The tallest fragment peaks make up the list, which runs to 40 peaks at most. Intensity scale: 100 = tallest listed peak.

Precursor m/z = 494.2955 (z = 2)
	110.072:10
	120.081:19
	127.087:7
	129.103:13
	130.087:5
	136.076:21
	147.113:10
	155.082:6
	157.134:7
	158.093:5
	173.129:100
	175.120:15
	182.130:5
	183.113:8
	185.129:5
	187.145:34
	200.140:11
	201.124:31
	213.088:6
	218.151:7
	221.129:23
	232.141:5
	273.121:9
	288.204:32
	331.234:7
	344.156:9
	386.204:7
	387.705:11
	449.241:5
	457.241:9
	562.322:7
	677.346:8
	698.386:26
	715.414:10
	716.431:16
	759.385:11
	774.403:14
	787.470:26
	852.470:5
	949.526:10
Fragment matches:
mz,ion
147.113,y1
218.151,y2
331.234,y3
716.431,y7
787.470,y8
201.124,b2
129.103,y1-18
130.087,y1-17
200.140,y2-18
183.113,b2-18
173.129,a2
273.121,internal ASN
344.156,internal ASNA
386.204,internal LASN
Candidate: SLASNALIAK (99%)
Elemental formula: C43H78N12O14
Matched intensity: 45%
Bonds covered: 5 of 9
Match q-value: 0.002
Measured neutral mass: 986.576 Da
Residues whose order the peaks leave open: S1-L2, S4-L7

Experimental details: The proteins had been digested by trypsin. Fragmented using HCD.